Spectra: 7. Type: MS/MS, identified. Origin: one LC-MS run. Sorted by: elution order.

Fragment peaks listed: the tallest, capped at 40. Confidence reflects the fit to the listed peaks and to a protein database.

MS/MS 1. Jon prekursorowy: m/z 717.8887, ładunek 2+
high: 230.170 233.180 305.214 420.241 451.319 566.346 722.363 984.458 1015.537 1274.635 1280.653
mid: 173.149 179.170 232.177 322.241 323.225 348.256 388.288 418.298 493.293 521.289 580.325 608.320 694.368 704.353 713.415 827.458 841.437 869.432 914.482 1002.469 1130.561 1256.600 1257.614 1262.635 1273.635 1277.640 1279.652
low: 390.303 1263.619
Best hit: [+304.2071]-DTSNFDK[+304.2071]
How sure: 99%
Mods: a TMTpro tag on the N-terminus and a TMTpro tag on K7 | Observed mass: 1433.763 Da | Order not shown by the fragments: none
Annotation: 451.319: y1; 566.346: y2; 713.415: y3; 827.458: y4; 914.482: y5; 1015.537: y6; 420.241: b1; 521.289: b2; 608.320: b3; 722.363: b4; 869.432: b5; 984.458: b6; 704.353: b4-H2O; 493.293: a2; 580.325: a3; 694.368: a4; 841.437: a5; 305.214: tag ion

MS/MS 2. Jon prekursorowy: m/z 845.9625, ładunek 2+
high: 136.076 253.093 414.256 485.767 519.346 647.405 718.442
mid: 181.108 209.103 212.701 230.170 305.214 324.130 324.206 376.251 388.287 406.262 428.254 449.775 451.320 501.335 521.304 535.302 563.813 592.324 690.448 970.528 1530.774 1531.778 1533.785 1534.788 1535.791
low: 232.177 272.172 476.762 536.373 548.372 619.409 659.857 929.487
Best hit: [+304.2071]-AASVEC[+57.0215]ISPVTPR
How sure: 90%
Mods: a TMTpro tag on the N-terminus and carbamidomethylation on C6 | Observed mass: 1689.910 Da | Order not shown by the fragments: A2-E5, C6-T11, P12-R13
Annotation: 272.172: y2; 929.487: y8; 376.251: b1; 305.214: tag ion

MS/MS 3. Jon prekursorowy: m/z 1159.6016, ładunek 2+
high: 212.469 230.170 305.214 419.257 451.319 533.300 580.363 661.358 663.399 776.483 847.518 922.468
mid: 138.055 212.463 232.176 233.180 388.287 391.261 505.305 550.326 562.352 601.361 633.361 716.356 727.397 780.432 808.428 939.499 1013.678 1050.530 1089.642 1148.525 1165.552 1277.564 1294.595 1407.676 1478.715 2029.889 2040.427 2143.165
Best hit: [+304.2071]-NNQFNQDELALM[+15.9949]EK[+304.2071]
How sure: 99%
Mods: a TMTpro tag on the N-terminus, oxidation on M12 and a TMTpro tag on K14 | Observed mass: 2317.189 Da | Order not shown by the fragments: none
Annotation: 451.319: y1; 580.363: y2; 727.397: y3; 419.257: b1; 533.300: b2; 661.358: b3; 808.428: b4; 922.468: b5; 1050.530: b6; 1165.552: b7; 1294.595: b8; 1407.676: b9; 1478.715: b10; 562.352: y2-H2O; 663.399: y3-CH4SO; 776.483: y4-CH4SO; 847.518: y5-CH4SO; 1089.642: y7-CH4SO; 1148.525: b7-NH3; 1277.564: b8-NH3; 391.261: a1; 505.305: a2; 633.361: a3; 780.432: a4; 305.214: tag ion

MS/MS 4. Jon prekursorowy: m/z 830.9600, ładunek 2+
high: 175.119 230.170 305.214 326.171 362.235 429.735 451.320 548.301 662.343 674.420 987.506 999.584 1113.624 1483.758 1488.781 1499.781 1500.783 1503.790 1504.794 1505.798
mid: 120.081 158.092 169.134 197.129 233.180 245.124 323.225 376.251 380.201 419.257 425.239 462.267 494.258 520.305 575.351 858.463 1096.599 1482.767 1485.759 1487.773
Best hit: [+304.2071]-GGENPVEVISLSR
How sure: 99%
Mods: a TMTpro tag on the N-terminus | Observed mass: 1659.905 Da | Order not shown by the fragments: P5-V6, S10-S12
Annotation: 175.119: y1; 462.267: y4; 575.351: y5; 674.420: y6; 999.584: y9; 1113.624: y10; 362.235: b1; 419.257: b2; 548.301: b3; 662.343: b4; 858.463: b6; 987.506: b7; 158.092: y1-NH3; 245.124: y2-NH3; 1096.599: y10-NH3; 520.305: a3; 169.134: int PV-CO; 197.129: int PV; 326.171: int PVE; 425.239: int PVEV; 305.214: tag ion

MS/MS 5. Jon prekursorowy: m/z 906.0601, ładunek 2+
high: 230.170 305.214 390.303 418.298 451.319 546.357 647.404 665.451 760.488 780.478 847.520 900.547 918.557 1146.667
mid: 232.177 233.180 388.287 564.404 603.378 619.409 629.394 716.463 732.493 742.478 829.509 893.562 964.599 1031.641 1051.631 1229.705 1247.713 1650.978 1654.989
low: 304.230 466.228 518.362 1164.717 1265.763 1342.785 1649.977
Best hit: [+304.2071]-IQTLSAIDTIK[+304.2071]
How sure: 99%
Mods: a TMTpro tag on the N-terminus and a TMTpro tag on K11 | Observed mass: 1810.106 Da | Order not shown by the fragments: none
Annotation: 451.319: y1; 564.404: y2; 665.451: y3; 780.478: y4; 893.562: y5; 964.599: y6; 1051.631: y7; 1164.717: y8; 1265.763: y9; 418.298: b1; 546.357: b2; 647.404: b3; 760.488: b4; 847.520: b5; 918.557: b6; 1031.641: b7; 1146.667: b8; 1247.713: b9; 629.394: b3-H2O; 742.478: b4-H2O; 829.509: b5-H2O; 900.547: b6-H2O; 1229.705: b9-H2O; 1342.785: b10-H2O; 390.303: a1; 518.362: a2; 619.409: a3; 732.493: a4; 305.214: tag ion

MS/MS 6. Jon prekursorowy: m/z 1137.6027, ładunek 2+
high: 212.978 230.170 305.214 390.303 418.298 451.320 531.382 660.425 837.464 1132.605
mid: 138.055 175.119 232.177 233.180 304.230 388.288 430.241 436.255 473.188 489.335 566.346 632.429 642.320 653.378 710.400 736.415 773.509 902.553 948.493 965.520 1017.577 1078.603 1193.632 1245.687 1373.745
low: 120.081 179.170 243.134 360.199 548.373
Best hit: [+304.2071]-ILELEDDIQTM[+15.9949]SDK[+304.2071]
How sure: 99%
Mods: a TMTpro tag on the N-terminus, oxidation on M11 and a TMTpro tag on K14 | Observed mass: 2273.191 Da | Order not shown by the fragments: T10-M11
Annotation: 451.320: y1; 566.346: y2; 653.378: y3; 418.298: b1; 531.382: b2; 660.425: b3; 773.509: b4; 902.553: b5; 1017.577: b6; 1132.605: b7; 1245.687: b8; 1373.745: b9; 736.415: y4-CH4SO; 837.464: y5-CH4SO; 965.520: y6-CH4SO; 1078.603: y7-CH4SO; 1193.632: y8-CH4SO; 390.303: a1; 632.429: a3; 243.134: int LE; 473.188: int LEDD; 305.214: tag ion

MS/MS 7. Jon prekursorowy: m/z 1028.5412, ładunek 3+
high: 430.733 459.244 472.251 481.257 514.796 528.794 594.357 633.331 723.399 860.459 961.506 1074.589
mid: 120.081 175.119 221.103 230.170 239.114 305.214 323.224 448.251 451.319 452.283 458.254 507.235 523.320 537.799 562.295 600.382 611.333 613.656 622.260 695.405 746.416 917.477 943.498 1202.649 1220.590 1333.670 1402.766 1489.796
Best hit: [+304.2071]-FAAEHTIFASNTSSLQITNIANATTR
How sure: 85%
Competing matches: [+304.2071]-FAAEHTIFASNTSSLQTINIANATTR, probability 10%
Mods: a TMTpro tag on the N-terminus | Observed mass: 3082.602 Da | Order not shown by the fragments: A9-T12, S14-L15, Q16-N19, A23-T25
Annotation (best match): 175.119: y1; 448.251: y4; 562.295: y5; 633.331: y6; 746.416: y7; 1202.649: y11; 1402.766: y13; 1489.796: y14; 452.283: b1; 523.320: b2; 594.357: b3; 723.399: b4; 860.459: b5; 430.733: b5²⁺; 961.506: b6; 481.257: b6²⁺; 1074.589: b7; 537.799: b7²⁺; 611.333: b8²⁺; 943.498: b6-H2O; 472.251: b6-H2O²⁺; 528.794: b7-H2O²⁺; 695.405: a4; 221.103: int HT-H2O; 239.114: int HT; 120.081: imm(F); 305.214: tag ion

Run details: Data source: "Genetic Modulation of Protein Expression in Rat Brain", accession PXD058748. The biological source of the sample is Rattus norvegicus. Conditions of this sample: material: whole brain. The proteins underwent trypsin digestion. Fragmentation by HCD; spectra measured on Orbitrap Fusion.